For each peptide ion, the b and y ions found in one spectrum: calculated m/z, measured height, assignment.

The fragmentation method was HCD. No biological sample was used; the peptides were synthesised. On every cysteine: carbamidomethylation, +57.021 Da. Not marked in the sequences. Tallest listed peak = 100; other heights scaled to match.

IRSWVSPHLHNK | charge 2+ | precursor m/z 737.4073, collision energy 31
147.113 [4] [y1]
261.156 [46] [y2]
270.192 [11] [b2]
357.224 [3] [b3]
398.215 [76] [y3]
482.262 [42] [b8^2+]
511.299 [27] [y4]
538.804 [19] [b9^2+]
543.304 [5] [b4]
607.333 [45] [b10^2+]
642.372 [21] [b5]
648.358 [6] [y5]
664.355 [66] [b11^2+]
680.865 [3] [y11^2+]
729.404 [81] [b6]
745.410 [22] [y6]
832.442 [13] [y7]
931.511 [8] [y8]
963.516 [46] [b8]
1076.600 [100] [b9]
1204.622 [14] [y10]
1213.659 [23] [b10]

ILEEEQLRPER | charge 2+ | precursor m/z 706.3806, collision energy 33
175.119 [100] [y1]
227.175 [52] [b2]
304.162 [3] [y2]
335.703 [3] [y5^2+]
356.218 [15] [b3]
399.733 [40] [y6^2+]
401.214 [82] [y3]
464.254 [52] [y7^2+]
485.261 [8] [b4]
528.775 [77] [y8^2+]
557.315 [8] [y4]
593.297 [22] [y9^2+]
614.303 [7] [b5]
649.839 [41] [y10^2+]
670.399 [6] [y5]
742.362 [8] [b6]
798.458 [8] [y6]
855.446 [4] [b7]
927.501 [5] [y7]
1011.547 [31] [b8]
1056.543 [8] [y8]
1185.586 [11] [y9]
1237.642 [39] [b10]

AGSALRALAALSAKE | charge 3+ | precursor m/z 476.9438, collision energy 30
129.066 [33] [b2]
148.060 [13] [y1]
216.098 [14] [b3]
274.158 [13] [y5^2+]
276.155 [64] [y2]
278.664 [4] [b6^2+]
287.135 [3] [b4]
309.676 [3] [y6^2+]
314.182 [8] [b7^2+]
347.193 [25] [y3]
370.724 [5] [b8^2+]
406.243 [8] [b9^2+]
434.225 [100] [y4]
441.761 [3] [b10^2+]
515.306 [8] [y10^2+]
547.309 [56] [y5]
556.320 [11] [b6]
571.848 [39] [y11^2+]
577.338 [2] [b13^2+]
607.367 [37] [y12^2+]
618.346 [39] [y6]
627.357 [25] [b7]
650.883 [71] [y13^2+]
679.394 [94] [y14^2+]
689.383 [37] [y7]
740.441 [28] [b8]
802.467 [2] [y8]
811.478 [37] [b9]
873.504 [2] [y9]
882.516 [39] [b10]
995.600 [2] [b11]
1082.632 [14] [b12]

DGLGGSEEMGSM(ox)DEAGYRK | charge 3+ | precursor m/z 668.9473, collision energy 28
147.113 [1] [y1]
173.056 [4] [b2]
286.140 [8] [b3]
303.214 [1] [y2]
343.161 [2] [b4]
523.299 [2] [y4]
565.251 [2] [y10^2+]
594.336 [3] [y5]
630.771 [5] [y11^2+]
695.292 [5] [y12^2+]
723.378 [4] [y6]
759.814 [9] [y13^2+]
803.330 [11] [y14^2+]
831.840 [23] [y15^2+]
838.405 [3] [y7]
860.351 [100] [y16^2+]
916.893 [3] [y17^2+]
1129.494 [2] [y10]
1260.535 [2] [y11]
1389.577 [1] [y12]

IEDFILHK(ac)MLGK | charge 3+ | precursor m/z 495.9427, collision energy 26
147.113 [3] [y1]
204.134 [8] [y2]
243.134 [17] [b2]
317.218 [4] [y3]
358.161 [2] [b3]
378.215 [3] [y6^2+]
434.757 [6] [y7^2+]
448.259 [3] [y4]
491.299 [7] [y8^2+]
505.229 [3] [b4]
564.834 [16] [y9^2+]
618.364 [7] [y5]
622.347 [89] [y10^2+]
686.868 [100] [y11^2+]
755.423 [15] [y6]
868.507 [13] [y7]
981.591 [3] [y8]
1169.602 [3] [b9]

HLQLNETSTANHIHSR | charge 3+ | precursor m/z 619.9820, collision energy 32
175.119 [16] [y1]
251.150 [100] [b2]
262.151 [25] [y2]
325.180 [22] [y5^2+]
368.193 [6] [b6^2+]
379.209 [14] [b3]
382.202 [9] [y6^2+]
399.210 [65] [y3]
417.720 [4] [y7^2+]
418.717 [7] [b7^2+]
468.244 [11] [y8^2+]
492.293 [15] [b4]
511.760 [12] [y9^2+]
512.294 [47] [y4]
562.284 [18] [y10^2+]
605.297 [4] [b11^2+]
606.336 [12] [b5]
626.805 [7] [y11^2+]
649.353 [31] [y5]
673.826 [14] [b12^2+]
683.827 [24] [y12^2+]
730.368 [10] [b13^2+]
735.378 [24] [b6]
740.369 [24] [y13^2+]
763.396 [38] [y6]
798.898 [4] [b14^2+]
804.398 [40] [y14^2+]
834.433 [28] [y7]
836.426 [11] [b7]
860.940 [26] [y15^2+]
923.458 [4] [b8]
935.481 [21] [y8]
1022.513 [26] [y9]
1024.506 [9] [b9]
1095.543 [4] [b10]
1123.560 [20] [y10]
1209.586 [16] [b11]
1252.603 [4] [y11]
1366.646 [12] [y12]